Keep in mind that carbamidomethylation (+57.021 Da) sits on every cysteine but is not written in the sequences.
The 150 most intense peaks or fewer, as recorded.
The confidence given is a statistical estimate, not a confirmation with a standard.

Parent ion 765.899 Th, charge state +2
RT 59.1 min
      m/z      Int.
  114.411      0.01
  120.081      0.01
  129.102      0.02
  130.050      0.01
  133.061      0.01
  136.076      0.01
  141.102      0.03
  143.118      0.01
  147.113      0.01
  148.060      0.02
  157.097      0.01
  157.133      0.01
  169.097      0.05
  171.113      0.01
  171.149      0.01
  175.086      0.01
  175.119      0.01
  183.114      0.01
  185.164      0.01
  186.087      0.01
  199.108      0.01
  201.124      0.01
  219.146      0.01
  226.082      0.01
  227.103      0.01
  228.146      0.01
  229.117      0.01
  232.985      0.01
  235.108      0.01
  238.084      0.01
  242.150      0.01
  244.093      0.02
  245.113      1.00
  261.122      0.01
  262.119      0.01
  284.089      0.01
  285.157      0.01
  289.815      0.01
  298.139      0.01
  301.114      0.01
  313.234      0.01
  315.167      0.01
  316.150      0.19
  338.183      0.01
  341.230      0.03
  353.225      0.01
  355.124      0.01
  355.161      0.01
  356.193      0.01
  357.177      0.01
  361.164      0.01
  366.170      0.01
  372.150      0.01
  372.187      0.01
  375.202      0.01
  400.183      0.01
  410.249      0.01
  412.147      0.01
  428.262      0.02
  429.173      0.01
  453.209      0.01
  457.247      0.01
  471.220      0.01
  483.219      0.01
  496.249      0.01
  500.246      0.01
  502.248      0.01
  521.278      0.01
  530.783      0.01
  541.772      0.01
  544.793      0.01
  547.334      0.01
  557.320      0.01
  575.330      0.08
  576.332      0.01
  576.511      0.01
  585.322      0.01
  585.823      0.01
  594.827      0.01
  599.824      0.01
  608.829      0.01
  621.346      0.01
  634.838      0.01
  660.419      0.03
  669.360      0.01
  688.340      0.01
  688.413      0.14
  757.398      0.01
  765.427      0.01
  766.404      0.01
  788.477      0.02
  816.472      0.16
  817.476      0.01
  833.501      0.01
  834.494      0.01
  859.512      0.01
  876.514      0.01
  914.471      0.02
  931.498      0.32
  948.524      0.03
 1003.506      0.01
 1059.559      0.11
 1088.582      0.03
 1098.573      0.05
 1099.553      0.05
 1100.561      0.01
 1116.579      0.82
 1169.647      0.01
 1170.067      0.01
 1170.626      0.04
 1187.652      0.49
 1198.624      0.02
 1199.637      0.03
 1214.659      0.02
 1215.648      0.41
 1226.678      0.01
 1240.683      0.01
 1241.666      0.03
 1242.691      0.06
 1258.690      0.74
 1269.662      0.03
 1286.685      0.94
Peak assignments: imm F 120.081 | GV-CO internal 129.102 | y1-H2O 130.050 | AP-CO internal 141.102 | VA-CO internal 143.118 | y1 148.060 | GV internal 157.097 | AP internal 169.097 | VA internal 171.113 | IS-H2O internal 183.114 | QG internal 186.087 | IS internal 201.124 | y2-H2O 227.103 | b2 228.146 | SF internal 235.108 | LQ internal 242.150 | QD internal 244.093 | y2 245.113 | QGV internal 285.157 | y3-H2O 298.139 | DQG internal 301.114 | a3 313.234 | y3 316.150 | b3 341.230 | QGVA internal 356.193 | LQD internal 357.177 | QDQ internal 372.150 | DQGV internal 400.183 | b4-H2O 410.249 | b4 428.262 | QDQG internal 429.173 | b8-H2O(2+) 457.247 | b9-H2O(2+) 521.278 | a5 547.334 | b5-H2O 557.320 | b5 575.330 | b5+i 576.332 | b12-H2O(2+) 634.838 | a6 660.419 | b6 688.413 | a7 788.477 | b7 816.472 | b7+i 817.476 | b8-NH3 914.471 | b8 931.498 | b9 1059.559 | a10 1088.582 | b10-H2O 1098.573 | b10-NH3 1099.553 | b10-NH3+i 1100.561 | b10 1116.579 | a11 1187.652 | b11-NH3 1198.624 | b11 1215.648 | a12 1258.690 | b12-NH3 1269.662 | b12 1286.685
Matches:
#1 RAISFLQDQGVAPE (confident, 99%)
Mods: none | Calculated mass: 1529.7838 Da | Explained intensity: 92% | Backbone bonds with an ion: 12 of 13 | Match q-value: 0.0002 | Measured neutral mass: 1529.783 Da | Peptide ends: one end was not made by the enzyme

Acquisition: Proteins were proteolysed with trypsin. For these measurements the instrument was Orbitrap Exploris 480.